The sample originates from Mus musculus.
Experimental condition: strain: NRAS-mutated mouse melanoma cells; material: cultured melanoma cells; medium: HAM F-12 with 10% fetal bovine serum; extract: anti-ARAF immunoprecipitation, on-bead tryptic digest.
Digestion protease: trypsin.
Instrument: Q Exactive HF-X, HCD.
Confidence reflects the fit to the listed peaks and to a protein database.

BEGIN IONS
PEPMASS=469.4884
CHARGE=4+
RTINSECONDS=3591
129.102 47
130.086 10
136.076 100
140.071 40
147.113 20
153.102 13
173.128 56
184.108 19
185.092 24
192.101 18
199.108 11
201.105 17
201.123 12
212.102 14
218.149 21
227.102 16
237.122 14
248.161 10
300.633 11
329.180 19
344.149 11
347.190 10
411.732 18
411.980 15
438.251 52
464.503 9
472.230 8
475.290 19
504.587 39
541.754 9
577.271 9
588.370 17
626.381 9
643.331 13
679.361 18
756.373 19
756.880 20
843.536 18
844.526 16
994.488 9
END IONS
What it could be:
  YTVPEYKDSLHFFTK [very strong]
Mods: none
Elemental formula: C90H127N19O25
Monoisotopic mass: 1873.9251 Da
Mass error: -0.3 ppm
Matched intensity: 39%
Backbone bonds with an ion: 7 of 14
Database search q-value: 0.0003
From protein: Guanine nucleotide-binding protein-like 3 (Gnl3, Q8CI11)
Species: Mus musculus
Observed mass: 1873.924 Da
Peak annotations: 129.10 = y1-H2O; 130.09 = y1-NH3; 136.08 = immonium Y; 147.11 = y1; 237.12 = a2; 248.16 = y2; 472.23 = y11+++; 504.59 = y12+++; 643.33 = y10++; 679.36 = y5; 756.37 = y12++; 756.88 = y12++ isotope; 994.49 = y8